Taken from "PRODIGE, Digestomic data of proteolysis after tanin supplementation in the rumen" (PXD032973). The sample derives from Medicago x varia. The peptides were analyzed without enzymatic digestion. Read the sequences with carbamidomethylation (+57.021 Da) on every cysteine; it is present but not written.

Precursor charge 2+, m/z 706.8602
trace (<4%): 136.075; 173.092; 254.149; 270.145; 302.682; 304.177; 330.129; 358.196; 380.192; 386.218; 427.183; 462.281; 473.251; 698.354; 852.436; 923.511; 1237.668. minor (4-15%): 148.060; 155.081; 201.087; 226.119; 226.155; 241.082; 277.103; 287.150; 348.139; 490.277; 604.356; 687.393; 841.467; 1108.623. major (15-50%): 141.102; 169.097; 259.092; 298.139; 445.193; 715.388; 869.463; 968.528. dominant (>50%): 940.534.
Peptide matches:
#1 FRVSPQPGVPAEE (confident)
Elemental formula: C63H97N17O20 | Monoisotopic mass: 1411.7096 Da | Backbone bonds with an ion: 8 of 12 | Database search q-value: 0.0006 | Neutral mass: 1411.706 Da
Peak identities: a9 = 940.534, y4 = 445.193, y2-H2O = 259.092, int(PAE) = 298.139, b6 = 715.388, b8 = 869.463, b9 = 968.528, a6 = 687.393, y2 = 277.103, y1 = 148.060, b2-NH3 = 287.150, y3 = 348.139, a8 = 841.467, b4 = 490.277, b4-NH3 = 473.251, b2 = 304.177, int(PGV) = 254.149, y4-H2O = 427.183, b6++ = 358.196, parent-NH3++ = 698.354, int(PQPG) = 380.192, y3-H2O = 330.129, b3-NH3 = 386.218, b8-NH3 = 852.436, a4 = 462.281